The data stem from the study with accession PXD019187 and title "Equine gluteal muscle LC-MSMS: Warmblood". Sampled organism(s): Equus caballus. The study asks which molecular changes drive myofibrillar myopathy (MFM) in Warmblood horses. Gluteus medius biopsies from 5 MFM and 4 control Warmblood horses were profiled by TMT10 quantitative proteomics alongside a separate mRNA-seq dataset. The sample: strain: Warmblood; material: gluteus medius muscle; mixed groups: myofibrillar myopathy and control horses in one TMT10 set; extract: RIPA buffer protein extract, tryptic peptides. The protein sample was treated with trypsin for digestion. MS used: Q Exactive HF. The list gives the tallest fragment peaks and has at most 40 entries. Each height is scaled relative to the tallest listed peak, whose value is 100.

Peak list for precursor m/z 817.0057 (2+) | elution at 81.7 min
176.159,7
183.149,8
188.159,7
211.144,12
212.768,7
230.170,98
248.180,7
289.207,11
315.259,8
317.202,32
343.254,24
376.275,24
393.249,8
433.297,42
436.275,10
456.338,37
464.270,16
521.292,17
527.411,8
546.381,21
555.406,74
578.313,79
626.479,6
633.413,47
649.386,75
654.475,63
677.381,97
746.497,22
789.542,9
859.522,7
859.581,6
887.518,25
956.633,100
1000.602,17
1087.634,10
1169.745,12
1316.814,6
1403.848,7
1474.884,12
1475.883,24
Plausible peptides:
- [TMT6plex]-SFGGVPLISLGK[TMT6plex] - almost certain, 99%
Mods: a TMT 6/10/11-plex tag on the N-terminus and a TMT 6/10/11-plex tag on K12 | Backbone bonds with an ion: 11 of 11 | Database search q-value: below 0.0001 | Neutral mass: 1631.997 Da | Residues the ladder does not order: none
Peak labels:
- int. PL-CO, 183.149
- int. PL, 211.144
- intact tag, 230.170
- a1, 289.207
- b1, 317.202
- y1, 376.275
- y2, 433.297
- a2, 436.275
- b2, 464.270
- b3, 521.292
- y3, 546.381
- b4, 578.313
- y4, 633.413
- a5, 649.386
- b5, 677.381
- y5, 746.497
- a7, 859.522
- y6, 859.581
- b7, 887.518
- y7, 956.633
- b8, 1000.602
- b9, 1087.634
- y10, 1169.745
- y11, 1316.814